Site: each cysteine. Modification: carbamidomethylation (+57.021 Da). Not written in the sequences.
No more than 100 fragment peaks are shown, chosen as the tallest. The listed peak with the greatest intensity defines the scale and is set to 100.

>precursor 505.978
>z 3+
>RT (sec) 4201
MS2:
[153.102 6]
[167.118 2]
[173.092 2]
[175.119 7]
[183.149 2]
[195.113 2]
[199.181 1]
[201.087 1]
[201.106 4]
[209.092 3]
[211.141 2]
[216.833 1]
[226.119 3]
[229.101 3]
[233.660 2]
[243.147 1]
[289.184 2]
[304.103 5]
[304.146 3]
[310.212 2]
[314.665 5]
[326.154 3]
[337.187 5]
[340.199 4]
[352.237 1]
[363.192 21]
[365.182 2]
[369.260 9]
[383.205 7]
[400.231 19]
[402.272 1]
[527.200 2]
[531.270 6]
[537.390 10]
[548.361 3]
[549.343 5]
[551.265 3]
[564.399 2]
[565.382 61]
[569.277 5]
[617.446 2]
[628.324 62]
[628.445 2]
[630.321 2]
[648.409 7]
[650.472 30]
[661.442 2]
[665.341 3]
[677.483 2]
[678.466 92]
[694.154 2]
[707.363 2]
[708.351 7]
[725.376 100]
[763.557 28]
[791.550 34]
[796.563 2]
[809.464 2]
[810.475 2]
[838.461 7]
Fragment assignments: 175.119 is y1; 400.231 is y3; 531.270 is y4; 628.324 is y5; 314.665 is y5^2; 725.376 is y6; 363.192 is y6^2; 838.461 is y7; 369.260 is b3; 233.660 is b4^2; 565.382 is b5; 678.466 is b6; 791.550 is b7; 383.205 is y3-17; 708.351 is y6-17; 352.237 is b3-17; 548.361 is b5-17; 661.442 is b6-17; 537.390 is a5; 650.472 is a6; 763.557 is a7; 167.118 is int(PP-28); 195.113 is int(PP); 201.106 is int(PM-28); 226.119 is int(PQ); 229.101 is int(PM); 310.212 is int(VLP); 326.154 is int(PPM); 551.265 is int(PPMPQ)
Call: RVLPVILPPMPQR (prob. 99%)
Modifications: none; Molecular formula: C70H122N20O15S; Theoretical neutral mass: 1514.9119 Da; Matched intensity: 86%; From protein: Lutropin subunit beta (LHB, P04651); Protein positions: 63-75; Organism: Bos taurus

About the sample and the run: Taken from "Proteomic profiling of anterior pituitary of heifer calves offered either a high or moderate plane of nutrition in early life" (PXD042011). The material is from Bos taurus. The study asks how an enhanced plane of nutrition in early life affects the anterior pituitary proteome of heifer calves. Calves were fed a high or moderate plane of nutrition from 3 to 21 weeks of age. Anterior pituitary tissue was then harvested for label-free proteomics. Recorded for this sample: material: anterior pituitary; time: 21 weeks of age. Digest: trypsin. Instrument and fragmentation method: Q Exactive HF, HCD.